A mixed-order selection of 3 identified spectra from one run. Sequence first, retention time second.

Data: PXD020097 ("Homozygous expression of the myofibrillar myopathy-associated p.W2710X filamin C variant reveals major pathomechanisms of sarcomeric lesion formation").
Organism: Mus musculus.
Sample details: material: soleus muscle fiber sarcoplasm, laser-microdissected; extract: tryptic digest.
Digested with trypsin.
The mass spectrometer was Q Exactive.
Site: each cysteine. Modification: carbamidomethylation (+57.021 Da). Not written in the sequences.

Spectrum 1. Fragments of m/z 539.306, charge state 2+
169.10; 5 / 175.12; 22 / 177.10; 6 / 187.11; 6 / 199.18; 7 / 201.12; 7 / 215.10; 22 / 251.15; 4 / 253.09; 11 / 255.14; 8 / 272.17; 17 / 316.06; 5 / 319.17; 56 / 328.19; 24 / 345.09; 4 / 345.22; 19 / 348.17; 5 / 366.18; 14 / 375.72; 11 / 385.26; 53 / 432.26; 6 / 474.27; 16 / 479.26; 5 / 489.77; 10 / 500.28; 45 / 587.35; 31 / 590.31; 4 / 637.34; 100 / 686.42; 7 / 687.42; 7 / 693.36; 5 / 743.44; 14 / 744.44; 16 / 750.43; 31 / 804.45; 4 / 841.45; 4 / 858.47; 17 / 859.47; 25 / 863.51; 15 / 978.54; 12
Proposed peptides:
* VDLIHDLPR (confidence 99%)
Fragment assignments: 175.12 y1+, 187.11 a2+, 215.10 b2+, 251.15 int(IH), 253.09 int(HD), 255.14 y2-NH3+, 272.17 y2+, 319.17 y5++, 328.19 b3+, 366.18 int(IHD), 375.72 y6++, 385.26 y3+, 432.26 y7++, 479.26 int(DLIH), 489.77 y8++, 500.28 y4+, 637.34 y5+, 693.36 b6+, 750.43 y6+, 863.51 y7+, 978.54 y8+
tR = 54.1 min

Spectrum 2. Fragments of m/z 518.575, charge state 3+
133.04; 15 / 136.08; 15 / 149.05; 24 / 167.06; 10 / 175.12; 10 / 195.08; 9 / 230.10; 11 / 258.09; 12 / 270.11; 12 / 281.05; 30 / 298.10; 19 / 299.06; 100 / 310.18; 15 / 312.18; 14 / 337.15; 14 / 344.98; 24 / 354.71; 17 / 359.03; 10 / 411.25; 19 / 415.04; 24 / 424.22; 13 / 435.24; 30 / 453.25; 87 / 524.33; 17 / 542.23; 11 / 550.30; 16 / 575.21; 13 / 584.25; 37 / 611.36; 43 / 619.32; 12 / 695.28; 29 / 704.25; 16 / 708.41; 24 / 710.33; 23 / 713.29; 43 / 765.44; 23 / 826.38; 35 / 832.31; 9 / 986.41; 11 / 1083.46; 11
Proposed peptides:
* ENKVPCLECNYK (confidence 99%)
Fragment assignments: 133.04 imm. C(cam), 136.08 imm. Y, 310.18 y2+, 424.22 y3+, 453.25 b4-H2O+, 542.23 y8++, 550.30 b5-H2O+, 584.25 y4+, 695.28 y5-H2O+, 710.33 b6-H2O+, 713.29 y5+, 826.38 y6+, 986.41 y7+, 1083.46 y8+
tR = 35.4 min

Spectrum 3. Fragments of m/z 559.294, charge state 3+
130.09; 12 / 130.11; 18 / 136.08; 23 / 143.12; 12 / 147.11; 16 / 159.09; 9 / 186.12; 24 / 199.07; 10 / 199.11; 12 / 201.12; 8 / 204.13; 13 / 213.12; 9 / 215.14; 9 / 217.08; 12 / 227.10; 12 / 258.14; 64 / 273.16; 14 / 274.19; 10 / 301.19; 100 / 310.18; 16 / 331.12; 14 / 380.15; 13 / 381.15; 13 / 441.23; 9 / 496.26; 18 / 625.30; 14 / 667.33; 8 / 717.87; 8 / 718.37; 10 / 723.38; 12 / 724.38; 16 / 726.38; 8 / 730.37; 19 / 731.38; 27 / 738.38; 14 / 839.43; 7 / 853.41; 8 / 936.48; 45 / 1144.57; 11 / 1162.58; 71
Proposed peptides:
* AGISGKPEPTIEWYK (confidence 99%)
Fragment assignments: 130.09 y1-NH3+, 136.08 imm. Y, 147.11 y1+, 159.09 imm. W, 258.14 int(GIS), 273.16 int(SGK), 310.18 y2+, 441.23 int(EPTI), 496.26 y3+, 625.30 y4+, 667.33 int(PEPTIE), 717.87 y12++, 718.37 y12++ 13C, 738.38 y5+, 839.43 y6+, 936.48 y7+, 1144.57 y9-H2O+, 1162.58 y9+
tR = 52.2 min